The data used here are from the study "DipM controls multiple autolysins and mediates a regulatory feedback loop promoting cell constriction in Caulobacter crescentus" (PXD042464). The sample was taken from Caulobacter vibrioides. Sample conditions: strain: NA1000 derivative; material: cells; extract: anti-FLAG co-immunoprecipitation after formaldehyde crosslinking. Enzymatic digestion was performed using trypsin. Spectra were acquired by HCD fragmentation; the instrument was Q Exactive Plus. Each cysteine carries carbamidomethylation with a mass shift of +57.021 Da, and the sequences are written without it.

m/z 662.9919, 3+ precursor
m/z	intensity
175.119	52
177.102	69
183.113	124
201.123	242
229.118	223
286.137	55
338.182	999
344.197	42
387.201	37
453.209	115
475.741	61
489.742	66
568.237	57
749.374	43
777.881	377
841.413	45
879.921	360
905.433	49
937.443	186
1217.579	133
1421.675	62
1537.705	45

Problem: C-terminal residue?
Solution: R (arginine).

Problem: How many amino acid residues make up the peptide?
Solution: 17 residues.

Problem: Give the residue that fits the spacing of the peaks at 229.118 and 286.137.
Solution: Gap of 57.019 observed, consistent with residue mass 57.021 for glycine (G).

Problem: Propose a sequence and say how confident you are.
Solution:
* LDGFGFIEAVRVDDDYR 99%

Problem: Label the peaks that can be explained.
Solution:
mz,ion
338.182,y2+
777.881,y13++
879.921,y15++
201.123,a2+
229.118,b2+
937.443,y16++
453.209,y3+
568.237,y4+
286.137,b3+
175.119,y1+
749.374,y12++

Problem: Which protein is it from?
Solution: Chemotaxis receiver domain protein cheYI (cheYI, A0A0H3C4N9), residues 59 to 75.

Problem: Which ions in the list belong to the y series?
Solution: y1, y2, y3, y4, y12, y13, y15 and y16.